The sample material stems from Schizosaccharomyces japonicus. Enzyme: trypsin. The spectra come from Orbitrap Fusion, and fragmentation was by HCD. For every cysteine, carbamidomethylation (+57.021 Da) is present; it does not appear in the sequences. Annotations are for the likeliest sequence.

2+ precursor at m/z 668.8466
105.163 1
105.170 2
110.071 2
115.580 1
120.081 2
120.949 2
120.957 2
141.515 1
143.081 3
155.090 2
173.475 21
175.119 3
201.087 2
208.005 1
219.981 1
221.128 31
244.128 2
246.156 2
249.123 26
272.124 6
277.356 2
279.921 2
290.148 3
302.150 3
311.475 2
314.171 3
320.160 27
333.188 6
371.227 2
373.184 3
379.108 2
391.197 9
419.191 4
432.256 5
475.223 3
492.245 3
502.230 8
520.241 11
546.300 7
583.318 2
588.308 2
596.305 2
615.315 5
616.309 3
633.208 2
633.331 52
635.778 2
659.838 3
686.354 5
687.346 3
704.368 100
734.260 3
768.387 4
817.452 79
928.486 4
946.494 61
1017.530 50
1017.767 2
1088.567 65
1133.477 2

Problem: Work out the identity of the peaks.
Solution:
175.12  y1
246.16  y2
333.19  y3
432.26  y4
546.30  y5
817.45  y8
946.49  y9
1017.53  y10
1088.57  y11
249.12  b2
320.16  b3
391.20  b4
520.24  b5
616.31  y6-NH3
687.35  y7-NH3
928.49  y9-H2O
302.15  b3-H2O
373.18  b4-H2O
502.23  b5-H2O
615.32  b6-H2O
686.35  b7-H2O
221.13  a2
492.25  a5
659.84  precursor-H2O++
143.08  internal AA
201.09  internal AE
272.12  internal AAE
290.15  internal FAA
314.17  internal AEI
419.19  internal FAAE
120.08  immonium F

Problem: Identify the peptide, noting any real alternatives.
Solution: TFAAEIASNVSAR 0.99

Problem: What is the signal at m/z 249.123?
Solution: The ion b2 accounts for m/z 249.123: the first 2 residues (TF), charge 1+.

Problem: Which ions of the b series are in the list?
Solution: b2, b3, b4 and b5.

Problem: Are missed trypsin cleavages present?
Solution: No site was missed.